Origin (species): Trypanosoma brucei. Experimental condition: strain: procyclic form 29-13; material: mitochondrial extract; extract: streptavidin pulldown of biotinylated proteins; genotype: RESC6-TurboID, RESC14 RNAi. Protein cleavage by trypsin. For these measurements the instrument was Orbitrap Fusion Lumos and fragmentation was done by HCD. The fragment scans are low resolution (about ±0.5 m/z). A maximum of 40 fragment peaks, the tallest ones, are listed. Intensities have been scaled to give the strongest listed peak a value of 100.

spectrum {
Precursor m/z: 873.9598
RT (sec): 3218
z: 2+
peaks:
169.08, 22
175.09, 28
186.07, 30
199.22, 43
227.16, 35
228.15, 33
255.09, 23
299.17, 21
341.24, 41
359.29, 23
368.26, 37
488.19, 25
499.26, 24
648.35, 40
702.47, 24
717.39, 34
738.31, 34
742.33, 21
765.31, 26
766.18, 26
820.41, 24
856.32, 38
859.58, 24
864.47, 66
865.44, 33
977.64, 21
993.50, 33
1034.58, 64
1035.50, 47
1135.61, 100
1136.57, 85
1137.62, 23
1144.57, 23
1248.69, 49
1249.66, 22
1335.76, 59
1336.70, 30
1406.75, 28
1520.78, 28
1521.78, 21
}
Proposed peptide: ILNASLTGITDEC[Carbamidomethyl]LAR, 99%
Modifications: carbamidomethylation on C13; Chemical formula: C73H127N21O26S; Precursor mass error: +3.9 ppm; From protein: Leucine-rich repeat protein (LRRP), putative (Tb07.43M14.360, Q57V18)
Fragment ions:
| m/z | ion |
|---|---|
| 175.09 | y(1) |
| 199.22 | a(2) |
| 227.16 | b(2) |
| 341.24 | b(3) |
| 359.29 | y(3) |
| 499.26 | b(5) |
| 648.35 | y(5) |
| 864.47 | y(7) |
| 977.64 | y(8) |
| 1034.58 | y(9) |
| 1035.50 | y(9) isotope |
| 1135.61 | y(10) |
| 1136.57 | y(10) isotope |
| 1248.69 | y(11) |
| 1249.66 | y(11) isotope |
| 1335.76 | y(12) |
| 1336.70 | y(12) isotope |
| 1406.75 | y(13) |
| 1520.78 | y(14) |
| 1521.78 | y(14) isotope |